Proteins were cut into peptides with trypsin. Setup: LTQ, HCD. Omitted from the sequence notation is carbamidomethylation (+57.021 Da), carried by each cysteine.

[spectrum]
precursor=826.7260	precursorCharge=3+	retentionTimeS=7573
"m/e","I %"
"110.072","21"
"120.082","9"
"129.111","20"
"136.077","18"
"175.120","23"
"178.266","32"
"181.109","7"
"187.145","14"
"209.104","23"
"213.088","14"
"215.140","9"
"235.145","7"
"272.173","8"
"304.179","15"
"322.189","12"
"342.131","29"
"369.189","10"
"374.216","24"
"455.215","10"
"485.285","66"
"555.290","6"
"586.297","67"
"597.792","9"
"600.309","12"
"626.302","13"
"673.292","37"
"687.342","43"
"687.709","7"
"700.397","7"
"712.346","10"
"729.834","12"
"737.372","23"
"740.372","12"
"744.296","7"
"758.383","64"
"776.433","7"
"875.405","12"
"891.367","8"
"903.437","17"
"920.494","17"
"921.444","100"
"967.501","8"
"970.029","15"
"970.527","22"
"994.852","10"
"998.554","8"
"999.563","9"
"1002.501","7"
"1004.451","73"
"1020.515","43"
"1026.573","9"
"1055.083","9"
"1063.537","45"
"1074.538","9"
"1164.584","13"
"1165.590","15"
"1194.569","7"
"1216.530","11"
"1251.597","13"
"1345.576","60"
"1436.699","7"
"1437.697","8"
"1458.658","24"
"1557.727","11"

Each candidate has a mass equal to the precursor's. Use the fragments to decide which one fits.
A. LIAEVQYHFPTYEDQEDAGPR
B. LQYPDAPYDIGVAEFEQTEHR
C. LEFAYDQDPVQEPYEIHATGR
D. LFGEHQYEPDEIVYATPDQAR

The answer is D.

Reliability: confident
Ion assignments:
y1 175.120
y3 374.216
y5 586.297
y6 687.342
y7 758.383
y8 921.444
y9 1020.515
b6 712.346
b7 875.405
b8 1004.451
b10 1216.530
b11 1345.576
b11(2+) 673.292
b12 1458.658
b12(2+) 729.834
b13 1557.727
y7-18 740.372
y8-18 903.437
y9-18 1002.501
int(PD) 213.088
int(EPD) 342.131
int(PDEI) 455.215
imm. H 110.072
imm. F 120.082
imm. Y 136.077